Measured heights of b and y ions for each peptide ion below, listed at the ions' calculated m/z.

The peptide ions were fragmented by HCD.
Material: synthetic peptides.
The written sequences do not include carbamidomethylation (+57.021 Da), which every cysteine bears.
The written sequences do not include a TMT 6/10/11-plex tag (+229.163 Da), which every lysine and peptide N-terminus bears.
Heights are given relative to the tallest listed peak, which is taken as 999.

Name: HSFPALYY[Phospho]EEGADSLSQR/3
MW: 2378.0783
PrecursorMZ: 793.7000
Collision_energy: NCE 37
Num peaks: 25
175.119 320 y1
301.168 160 b3(2+)
303.178 90 y2
349.695 180 b4(2+)
367.229 250 b1
385.213 839 b5(2+)
390.210 230 y3
441.755 330 b6(2+)
454.261 350 b2
503.294 100 y4
523.287 60 b7(2+)
590.326 669 y5
601.330 999 b3
644.802 50 b8(2+)
698.382 60 b4
705.353 300 y6
769.419 879 b5
776.390 200 y7
833.411 699 y8
882.503 639 b6
962.454 350 y9
1045.567 120 b7
1091.496 310 y10
1334.526 150 y11
1497.589 50 y12

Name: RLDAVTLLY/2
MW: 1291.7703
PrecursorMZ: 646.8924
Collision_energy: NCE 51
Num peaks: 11
182.081 175 y1
295.165 25 y2
343.213 400 b4(2+)
386.271 275 b1
392.748 150 b5(2+)
443.271 25 b6(2+)
499.355 75 b2
614.382 999 b3
685.419 425 b4
784.488 175 b5
885.536 75 b6

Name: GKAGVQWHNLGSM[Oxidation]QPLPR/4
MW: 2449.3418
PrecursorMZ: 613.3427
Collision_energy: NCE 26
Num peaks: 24
272.172 70 y2
436.292 30 b5(2+)
441.596 280 b8(3+)
479.610 999 b9(3+)
482.309 150 y4
500.321 170 b6(2+)
507.774 20 y9(2+)
517.305 679 b10(3+)
536.312 220 b11(3+)
564.795 80 y10(2+)
565.323 100 b12(3+)
593.361 430 b7(2+)
610.367 80 y5
614.335 180 b13(3+)
633.325 90 y11(2+)
657.021 220 b14(3+)
661.890 200 b8(2+)
718.912 30 b9(2+)
727.066 60 b16(3+)
757.403 40 y6
844.435 70 y7
901.456 310 y8
1014.540 130 y9
1128.583 90 y10

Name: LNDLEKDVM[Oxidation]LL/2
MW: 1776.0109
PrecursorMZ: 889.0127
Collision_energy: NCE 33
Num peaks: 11
343.254 190 b1
457.297 48 b2
572.324 523 b3
586.358 95 b6(2+)
643.871 999 b7(2+)
685.408 48 b4
693.406 380 b8(2+)
766.923 380 b9(2+)
814.451 143 b5
823.465 285 b10(2+)
1205.701 95 y8

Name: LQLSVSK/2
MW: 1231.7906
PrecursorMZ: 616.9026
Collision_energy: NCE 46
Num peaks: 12
343.254 929 b1
376.276 310 y1
463.308 509 y2
471.313 999 b2
562.376 160 y3
584.397 300 b3
649.408 240 y4
671.429 330 b4
762.492 100 y5
770.497 50 b5
857.529 20 b6
890.551 40 y6

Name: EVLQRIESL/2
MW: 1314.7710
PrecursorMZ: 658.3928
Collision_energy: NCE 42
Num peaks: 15
132.102 190 y1
219.134 260 y2
348.177 20 y3
359.213 779 b1
428.266 500 b5(2+)
458.281 999 b2
484.808 60 b6(2+)
549.329 310 b7(2+)
571.365 979 b3
592.845 110 b8(2+)
617.362 90 y5
699.424 330 b4
745.420 130 y6
858.504 130 y7
957.573 220 y8

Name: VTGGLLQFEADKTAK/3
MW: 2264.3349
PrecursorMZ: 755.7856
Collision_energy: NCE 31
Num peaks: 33
329.239 260 b1
376.276 100 y1
430.286 70 b2
447.313 70 y2
453.313 999 y4(2+)
487.308 30 b3
510.826 70 y5(2+)
544.329 40 b4
546.345 250 y6(2+)
548.361 90 y3
610.866 50 y7(2+)
657.413 110 b5
684.400 90 y8(2+)
748.430 60 y9(2+)
770.497 60 b6
804.972 60 y10(2+)
859.498 70 b12(2+)
861.514 20 y11(2+)
890.024 30 y12(2+)
898.556 60 b7
905.618 30 y4
910.022 40 b13(2+)
918.535 80 y13(2+)
945.540 50 b14(2+)
969.059 250 y14(2+)
1020.645 20 y5
1045.624 50 b8
1091.682 30 y6
1174.667 50 b9
1220.725 20 y7
1245.704 10 b10
1360.731 140 b11
1367.793 20 y8

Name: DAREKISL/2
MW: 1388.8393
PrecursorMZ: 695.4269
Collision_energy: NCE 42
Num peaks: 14
132.102 20 y1
219.134 30 y2
345.197 170 b1
416.234 40 b2
487.813 10 y6(2+)
523.332 999 y7(2+)
529.822 80 b5(2+)
586.364 50 b6(2+)
629.880 80 b7(2+)
689.476 70 y4
701.378 60 b4
818.518 70 y5
1045.657 130 y7
1058.636 10 b5

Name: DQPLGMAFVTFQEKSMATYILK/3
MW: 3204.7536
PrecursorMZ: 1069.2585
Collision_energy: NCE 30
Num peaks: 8
345.197 30 b1
376.276 20 y1
473.256 30 b2
489.360 10 y2
756.965 10 y9(2+)
1026.055 10 b14(2+)
1069.571 999 b15(2+)
1367.260 10 y20(2+)

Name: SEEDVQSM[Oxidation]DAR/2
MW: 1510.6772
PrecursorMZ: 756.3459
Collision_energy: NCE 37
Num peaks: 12
175.119 150 y1
246.156 999 y2
317.202 60 b1
361.183 40 y3
446.245 90 b2
575.287 80 b3
690.314 509 b4
789.383 210 b5
822.377 40 y7
917.441 180 b6
1004.473 70 b7
1266.536 40 b9

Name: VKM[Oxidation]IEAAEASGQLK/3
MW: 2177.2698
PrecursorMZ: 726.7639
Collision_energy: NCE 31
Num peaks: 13
376.276 999 y1
489.360 555 y2
538.333 333 b5(2+)
573.852 333 b6(2+)
609.370 222 b7(2+)
617.418 222 y3
673.891 666 b8(2+)
709.410 555 b9(2+)
752.926 222 b10(2+)
761.472 666 y5
832.509 444 y6
961.552 222 y7
1032.589 111 y8

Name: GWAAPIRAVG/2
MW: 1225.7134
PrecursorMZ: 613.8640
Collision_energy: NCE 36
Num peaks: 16
175.108 20 y2
287.192 150 b1
402.246 30 y4
473.271 140 b2
491.295 360 b7(2+)
515.330 20 y5
526.814 90 b8(2+)
544.308 290 b3
576.348 100 b9(2+)
612.383 170 y6
615.345 999 b4
683.420 150 y7
712.398 30 b5
754.457 260 y8
825.482 160 b6
940.536 180 y9